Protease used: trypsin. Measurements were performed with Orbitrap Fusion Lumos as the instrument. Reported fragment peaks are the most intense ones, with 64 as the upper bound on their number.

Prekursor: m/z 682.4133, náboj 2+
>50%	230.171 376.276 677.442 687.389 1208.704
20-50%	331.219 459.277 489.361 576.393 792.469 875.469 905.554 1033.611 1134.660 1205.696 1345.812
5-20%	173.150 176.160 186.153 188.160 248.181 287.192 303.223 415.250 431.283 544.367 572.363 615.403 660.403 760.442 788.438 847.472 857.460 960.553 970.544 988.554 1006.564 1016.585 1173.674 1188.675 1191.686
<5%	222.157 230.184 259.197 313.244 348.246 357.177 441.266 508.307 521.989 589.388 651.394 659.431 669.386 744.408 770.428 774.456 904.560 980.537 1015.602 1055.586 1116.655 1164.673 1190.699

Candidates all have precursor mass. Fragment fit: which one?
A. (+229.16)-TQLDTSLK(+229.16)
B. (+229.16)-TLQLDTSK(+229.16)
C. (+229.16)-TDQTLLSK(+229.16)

Answer: A
The matched b and y ions number 14 for A, 6 for B and 6 for C.

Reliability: 99%
Annotated peaks: cleaved tag at 230.171, b4 at 687.389, y4 at 677.442, y1 at 376.276, b2 at 459.277, y5 at 792.469, b1 at 331.219, y3 at 576.393, b6 at 875.469, y6 at 905.554, y2 at 489.361, y7 at 1033.611, b5 at 788.438, b3 at 572.363, a1 at 303.223, a3 at 544.367, b7 at 988.554, b6-H2O at 857.460, a2 at 431.283, a7 at 960.553, b7-H2O at 970.544, y7-NH3 at 1016.585, a6 at 847.472, a5 at 760.442, y4-H2O at 659.431, b2-H2O at 441.266, y5-H2O at 774.456, b5-H2O at 770.428, y7-H2O at 1015.602, y7-H2O++ at 508.307, internal QLD at 357.177